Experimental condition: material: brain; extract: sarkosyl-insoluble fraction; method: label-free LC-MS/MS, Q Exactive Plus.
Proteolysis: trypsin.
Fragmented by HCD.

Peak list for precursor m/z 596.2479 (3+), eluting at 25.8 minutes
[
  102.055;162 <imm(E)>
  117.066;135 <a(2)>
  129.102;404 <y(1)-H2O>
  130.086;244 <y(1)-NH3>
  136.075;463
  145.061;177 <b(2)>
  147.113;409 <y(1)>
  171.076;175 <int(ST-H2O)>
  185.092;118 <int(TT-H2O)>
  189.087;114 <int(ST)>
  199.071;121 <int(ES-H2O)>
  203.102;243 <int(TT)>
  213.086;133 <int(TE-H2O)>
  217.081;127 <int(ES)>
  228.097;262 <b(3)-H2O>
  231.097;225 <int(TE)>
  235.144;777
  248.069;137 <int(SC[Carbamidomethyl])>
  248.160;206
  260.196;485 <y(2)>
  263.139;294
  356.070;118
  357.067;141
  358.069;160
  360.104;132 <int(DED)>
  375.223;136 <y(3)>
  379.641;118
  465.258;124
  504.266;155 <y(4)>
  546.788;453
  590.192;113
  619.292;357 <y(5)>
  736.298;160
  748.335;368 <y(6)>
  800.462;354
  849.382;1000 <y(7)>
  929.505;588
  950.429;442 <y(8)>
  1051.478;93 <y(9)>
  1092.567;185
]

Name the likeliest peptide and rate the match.
GSTESC[Carbamidomethyl]NTTTEDEDLK 0.99

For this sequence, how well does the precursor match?
Expected m/z 596.2476; deviation +0.4 ppm.

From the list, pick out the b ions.
b2.

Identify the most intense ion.
The signal at m/z 849.382 is annotated y(7): the last 7 residues (TEDEDLK), charge 1+.